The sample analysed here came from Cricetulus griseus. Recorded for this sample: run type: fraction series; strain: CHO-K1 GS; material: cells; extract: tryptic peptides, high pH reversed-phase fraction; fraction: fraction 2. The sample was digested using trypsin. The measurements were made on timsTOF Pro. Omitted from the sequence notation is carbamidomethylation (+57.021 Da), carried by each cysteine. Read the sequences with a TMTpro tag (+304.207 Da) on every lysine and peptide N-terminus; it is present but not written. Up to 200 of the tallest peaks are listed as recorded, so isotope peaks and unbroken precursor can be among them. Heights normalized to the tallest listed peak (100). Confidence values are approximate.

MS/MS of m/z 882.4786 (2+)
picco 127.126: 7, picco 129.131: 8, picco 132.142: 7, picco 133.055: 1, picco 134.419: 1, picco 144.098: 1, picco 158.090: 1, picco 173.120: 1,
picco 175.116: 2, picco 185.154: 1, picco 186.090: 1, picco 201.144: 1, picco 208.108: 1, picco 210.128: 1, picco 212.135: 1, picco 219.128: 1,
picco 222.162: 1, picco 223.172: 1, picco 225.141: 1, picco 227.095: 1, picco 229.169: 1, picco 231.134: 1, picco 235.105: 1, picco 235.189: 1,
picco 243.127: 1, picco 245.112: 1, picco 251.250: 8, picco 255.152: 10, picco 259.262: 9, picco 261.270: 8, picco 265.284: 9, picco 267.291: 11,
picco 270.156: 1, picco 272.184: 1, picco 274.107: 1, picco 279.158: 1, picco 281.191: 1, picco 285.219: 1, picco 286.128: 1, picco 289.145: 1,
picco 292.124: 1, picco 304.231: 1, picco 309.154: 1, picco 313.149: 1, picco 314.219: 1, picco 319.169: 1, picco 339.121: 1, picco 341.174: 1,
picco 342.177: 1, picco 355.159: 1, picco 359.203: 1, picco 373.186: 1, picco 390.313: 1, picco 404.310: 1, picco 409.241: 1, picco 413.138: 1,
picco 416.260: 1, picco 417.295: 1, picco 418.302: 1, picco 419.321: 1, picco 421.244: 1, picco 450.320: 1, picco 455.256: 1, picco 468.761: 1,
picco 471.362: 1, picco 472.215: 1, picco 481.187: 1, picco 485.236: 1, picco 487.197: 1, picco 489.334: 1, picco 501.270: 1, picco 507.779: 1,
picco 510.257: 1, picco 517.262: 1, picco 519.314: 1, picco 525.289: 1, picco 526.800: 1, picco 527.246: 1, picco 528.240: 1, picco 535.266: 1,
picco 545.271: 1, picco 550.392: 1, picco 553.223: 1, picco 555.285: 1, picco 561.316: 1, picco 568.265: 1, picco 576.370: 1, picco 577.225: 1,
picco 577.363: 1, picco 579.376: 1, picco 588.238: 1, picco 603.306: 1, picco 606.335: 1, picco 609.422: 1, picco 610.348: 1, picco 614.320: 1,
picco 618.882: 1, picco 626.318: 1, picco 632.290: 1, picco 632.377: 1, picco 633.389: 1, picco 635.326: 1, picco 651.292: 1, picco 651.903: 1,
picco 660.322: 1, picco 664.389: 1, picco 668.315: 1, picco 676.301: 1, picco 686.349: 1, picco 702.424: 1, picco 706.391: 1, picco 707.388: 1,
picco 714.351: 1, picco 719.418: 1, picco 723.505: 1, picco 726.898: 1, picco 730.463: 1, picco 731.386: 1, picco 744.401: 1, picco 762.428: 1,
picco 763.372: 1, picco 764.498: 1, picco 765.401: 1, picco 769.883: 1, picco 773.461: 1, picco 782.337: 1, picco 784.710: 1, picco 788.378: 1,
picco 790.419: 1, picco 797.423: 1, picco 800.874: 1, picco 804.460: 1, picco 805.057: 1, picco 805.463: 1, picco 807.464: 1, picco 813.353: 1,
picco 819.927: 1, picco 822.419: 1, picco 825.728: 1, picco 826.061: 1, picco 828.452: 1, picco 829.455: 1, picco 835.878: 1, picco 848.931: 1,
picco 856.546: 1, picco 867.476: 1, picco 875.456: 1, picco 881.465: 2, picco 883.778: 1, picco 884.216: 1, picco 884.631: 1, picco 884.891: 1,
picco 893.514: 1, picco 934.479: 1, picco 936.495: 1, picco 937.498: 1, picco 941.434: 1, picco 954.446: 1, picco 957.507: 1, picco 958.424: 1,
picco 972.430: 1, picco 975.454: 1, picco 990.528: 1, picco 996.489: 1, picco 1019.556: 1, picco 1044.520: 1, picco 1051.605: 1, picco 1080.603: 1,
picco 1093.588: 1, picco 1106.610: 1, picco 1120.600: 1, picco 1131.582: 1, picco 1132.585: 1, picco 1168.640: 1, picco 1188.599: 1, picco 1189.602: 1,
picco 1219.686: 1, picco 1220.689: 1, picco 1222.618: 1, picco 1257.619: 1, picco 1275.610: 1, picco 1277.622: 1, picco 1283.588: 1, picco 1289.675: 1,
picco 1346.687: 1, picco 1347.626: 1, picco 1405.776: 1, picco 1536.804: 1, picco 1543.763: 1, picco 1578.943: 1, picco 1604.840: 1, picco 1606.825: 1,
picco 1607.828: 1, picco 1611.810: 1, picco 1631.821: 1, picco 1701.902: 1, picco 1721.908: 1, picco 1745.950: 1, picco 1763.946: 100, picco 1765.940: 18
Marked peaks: 175.116 y(1)+, 359.203 y(3)+, 545.271 y(5)+, 828.452 y(8)+, 957.507 y(9)+, 1044.520 y(10)+, 1131.582 y(11)+, 1188.599 y(12)+, 1275.610 y(13)+, 418.302 b(1)+, 489.334 b(2)+, 576.370 b(3)+, 633.389 b(4)+, 807.464 b(6)+, 936.495 b(7)+, 1120.600 b(9)+, 1219.686 b(10)+, 1405.776 b(12)+, 158.090 y(1)-NH3+, 528.240 y(5)-NH3+, 626.318 y(6)-H2O+, 1257.619 y(13)-H2O+, 702.424 b(5)-H2O+, 1763.946 p+, 127.126 reporter, 129.131 reporter, 132.142 reporter, 829.455 y(8)+ isotope, 937.498 b(7)+ isotope, 1132.585 y(11)+ isotope, 1189.602 y(12)+ isotope, 1220.689 b(10)+ isotope
Sequence: LASGSSELAVGESPR - low
Observed mass: 1762.943 Da